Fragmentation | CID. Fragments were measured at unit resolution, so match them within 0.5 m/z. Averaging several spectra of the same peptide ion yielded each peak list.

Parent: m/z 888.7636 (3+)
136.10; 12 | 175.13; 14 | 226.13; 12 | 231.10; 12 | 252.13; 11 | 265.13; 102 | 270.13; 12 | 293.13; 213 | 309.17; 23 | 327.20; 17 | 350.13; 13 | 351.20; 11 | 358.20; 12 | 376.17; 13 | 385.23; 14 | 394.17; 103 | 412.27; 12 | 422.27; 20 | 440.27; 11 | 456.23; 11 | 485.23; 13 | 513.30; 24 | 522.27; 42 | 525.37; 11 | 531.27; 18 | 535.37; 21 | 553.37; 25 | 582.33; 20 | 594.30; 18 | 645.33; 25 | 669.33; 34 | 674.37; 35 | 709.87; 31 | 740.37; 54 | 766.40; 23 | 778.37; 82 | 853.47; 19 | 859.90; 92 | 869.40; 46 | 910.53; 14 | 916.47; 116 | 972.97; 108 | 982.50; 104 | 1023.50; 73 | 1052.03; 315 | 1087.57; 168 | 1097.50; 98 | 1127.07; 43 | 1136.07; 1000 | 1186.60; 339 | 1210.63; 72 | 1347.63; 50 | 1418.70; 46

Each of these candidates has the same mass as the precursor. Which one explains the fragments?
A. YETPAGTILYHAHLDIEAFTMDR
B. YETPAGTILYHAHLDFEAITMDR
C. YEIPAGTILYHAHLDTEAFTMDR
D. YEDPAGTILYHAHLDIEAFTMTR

Answer: A
b and y ions that find a matching peak: 23 for A, 20 for B, 10 for C and 4 for D.

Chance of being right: 99%
Interpreted peaks:
175.13 → y1
265.13 → a2
293.13 → b2
394.17 → b3
522.27 → y4
669.33 → y5
674.37 → y11^2
709.87 → y12^2
740.37 → y6
778.37 → y13^2
859.90 → y14^2
869.40 → y7
916.47 → y15^2
972.97 → y16^2
982.50 → y8
1023.50 → y17^2
1052.03 → y18^2
1087.57 → y19^2
1097.50 → y9
1127.07 → y20-H2O^2
1136.07 → y20^2
1186.60 → y21^2
1210.63 → y10
1347.63 → y11
1418.70 → y12